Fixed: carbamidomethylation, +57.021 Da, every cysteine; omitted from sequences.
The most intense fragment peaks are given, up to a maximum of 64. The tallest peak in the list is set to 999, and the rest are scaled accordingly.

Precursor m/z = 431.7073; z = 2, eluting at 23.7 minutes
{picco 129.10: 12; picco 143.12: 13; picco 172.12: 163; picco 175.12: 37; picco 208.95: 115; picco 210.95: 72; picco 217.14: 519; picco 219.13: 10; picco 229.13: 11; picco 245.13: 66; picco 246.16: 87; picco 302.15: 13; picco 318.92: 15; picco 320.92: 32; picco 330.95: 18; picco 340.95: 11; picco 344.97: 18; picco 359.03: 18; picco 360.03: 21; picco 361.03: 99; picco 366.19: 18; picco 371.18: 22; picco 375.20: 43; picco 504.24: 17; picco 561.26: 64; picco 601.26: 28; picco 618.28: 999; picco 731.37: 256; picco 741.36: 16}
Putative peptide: MLGGEEAR
Estimated probability: 99%
Modified residues: none | Error: -1.6 ppm | Explained intensity: 77% | Backbone bonds with an ion: 7 of 7 | Protein match: Chymotrypsin-like elastase family member 2B (CELA2B, P08218) | Location: 29-36 | Protein's organism: Homo sapiens | Residues whose order the peaks leave open: none
Interpreted peaks: 175.12 -> y1 | 217.14 -> a2 | 229.13 -> y2-NH3 | 245.13 -> b2 | 246.16 -> y2 | 302.15 -> b3 | 366.19 -> y7++ | 375.20 -> y3 | 504.24 -> y4 | 561.26 -> y5 | 601.26 -> y6-NH3 | 618.28 -> y6 | 731.37 -> y7

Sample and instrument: The sample was taken from Homo sapiens. Enzyme used for proteolysis: trypsin. The method of fragmentation was HCD.